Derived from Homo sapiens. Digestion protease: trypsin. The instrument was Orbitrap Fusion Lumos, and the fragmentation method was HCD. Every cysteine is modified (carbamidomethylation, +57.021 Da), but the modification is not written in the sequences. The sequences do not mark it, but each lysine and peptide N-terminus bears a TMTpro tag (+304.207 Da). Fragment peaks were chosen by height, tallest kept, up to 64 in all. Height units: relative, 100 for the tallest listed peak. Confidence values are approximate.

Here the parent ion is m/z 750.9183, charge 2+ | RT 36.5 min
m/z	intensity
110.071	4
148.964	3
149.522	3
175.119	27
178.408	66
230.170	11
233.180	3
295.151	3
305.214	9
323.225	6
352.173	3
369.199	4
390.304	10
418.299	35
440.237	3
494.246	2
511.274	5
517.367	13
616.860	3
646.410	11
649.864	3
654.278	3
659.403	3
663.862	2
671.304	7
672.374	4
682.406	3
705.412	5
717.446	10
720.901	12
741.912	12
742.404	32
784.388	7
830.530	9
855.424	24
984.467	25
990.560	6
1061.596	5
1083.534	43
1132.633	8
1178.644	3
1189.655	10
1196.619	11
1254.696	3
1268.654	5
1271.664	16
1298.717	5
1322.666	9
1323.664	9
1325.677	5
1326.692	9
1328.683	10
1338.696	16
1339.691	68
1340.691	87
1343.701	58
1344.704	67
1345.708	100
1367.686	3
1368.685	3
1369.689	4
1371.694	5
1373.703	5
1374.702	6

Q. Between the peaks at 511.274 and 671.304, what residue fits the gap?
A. The spacing of 160.030 matches cysteine (C) with carbamidomethylation, whose residue mass is 160.031.

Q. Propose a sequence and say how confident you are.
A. LVEALCAAGHR
Assignment confidence: 99%
Could also be: none close

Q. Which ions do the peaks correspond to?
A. {"immonium H": 110.071, "y1": 175.119, "y2-NH3": 295.151, "intact tag": 305.214, "y3-NH3": 352.173, "y3": 369.199, "a1": 390.304, "b1": 418.299, "y4": 440.237, "y5-NH3": 494.246, "y5": 511.274, "b2": 517.367, "b3": 646.410, "y6-NH3": 654.278, "b10++": 663.862, "y6": 671.304, "b4": 717.446, "precursor-H2O++": 741.912, "precursor-NH3++": 742.404, "y7": 784.388, "b5": 830.530, "y8": 855.424, "y9": 984.467, "b6": 990.560, "b7": 1061.596, "y10": 1083.534, "b8": 1132.633, "b9": 1189.655}

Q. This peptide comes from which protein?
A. Thymidylate kinase (DTYMK, P23919), residues 26 to 36.

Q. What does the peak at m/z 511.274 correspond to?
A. You are looking at y5 at m/z 511.274, which corresponds to the last 5 residues (AAGHR), charge 1+.

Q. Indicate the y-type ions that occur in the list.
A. y1, y3, y4, y5, y6, y7, y8, y9 and y10.